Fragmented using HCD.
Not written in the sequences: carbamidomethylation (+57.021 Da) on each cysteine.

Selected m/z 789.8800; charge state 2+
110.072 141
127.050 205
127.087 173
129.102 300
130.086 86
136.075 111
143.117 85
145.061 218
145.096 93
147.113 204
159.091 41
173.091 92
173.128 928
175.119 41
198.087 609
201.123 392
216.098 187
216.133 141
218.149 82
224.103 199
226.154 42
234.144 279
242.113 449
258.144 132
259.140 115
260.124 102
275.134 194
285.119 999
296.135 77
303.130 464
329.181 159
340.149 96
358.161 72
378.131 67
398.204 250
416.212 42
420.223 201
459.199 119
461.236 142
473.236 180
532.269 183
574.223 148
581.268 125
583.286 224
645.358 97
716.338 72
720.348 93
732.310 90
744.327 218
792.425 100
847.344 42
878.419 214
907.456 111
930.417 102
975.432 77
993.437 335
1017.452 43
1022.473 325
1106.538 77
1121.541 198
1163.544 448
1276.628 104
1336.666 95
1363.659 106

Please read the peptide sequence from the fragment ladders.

The 2+ precursor ion, m/z 789.8800, has neutral mass 1577.745 Da.

y series, C-terminal residue first, counted from water plus a proton (19.018):
y1 147.113: +128.095 = K
y2 234.144: +87.031 = S
y3 420.223: +186.079 = W
y4 583.286: +163.063 = Y
y5 720.348: +137.062 = H
y7 878.419: +158.071 = a gap that may be A + S, or G + T (this step gives no order)
y8 993.437: +115.018 = D
y9 1106.538: +113.101 = L/I
y10 1163.544: +57.006 = G
y11 1276.628: +113.084 = L/I
y12 1363.659: +87.031 = S
From: last y ion; to: whole peptide (MH+); difference: 215.09 = a gap that may be N + T, or Q + S (this step gives no order)

b ions read from the N-terminal end; the starting point is a proton (1.007):
b? 145.061: +144.054 = a gap that may be G + S (this step gives no order)
b? 216.098: +71.037 = A
b? 303.130: +87.032 = S
b? 416.212: +113.082 = L/I
b? 473.236: +57.024 = G

These singly charged ions give only part of the sequence: [144.054]ASLGLD[158.071]HYWSK. Read L as L or I.

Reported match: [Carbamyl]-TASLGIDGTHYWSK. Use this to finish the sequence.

144.054 Da is [Carbamyl]-T, whose residues add up to 144.053.
158.071 Da is GT, whose residues add up to 158.069.
The whole peptide comes to 1577.747 Da, against 1577.745 measured.

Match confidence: very high
Annotated peaks: {"110.072": "H immonium", "129.102": "y1-H2O", "130.086": "y1-NH3", "136.075": "Y immonium", "145.061": "b1", "147.113": "y1", "159.091": "W immonium", "173.128": "int SL-CO", "198.087": "b2-H2O", "201.123": "int SL", "216.098": "b2", "216.133": "y2-H2O", "234.144": "y2", "258.144": "int SLG", "275.134": "a3", "285.119": "b3-H2O", "296.135": "int GTH", "303.130": "b3", "329.181": "int ASLG", "398.204": "b4-H2O", "416.212": "b4", "420.223": "y3", "459.199": "int GTHY", "473.236": "b5", "583.286": "y4", "720.348": "y5", "878.419": "y7", "975.432": "y8-H2O", "993.437": "y8", "1106.538": "y9", "1163.544": "y10", "1276.628": "y11", "1363.659": "y12"}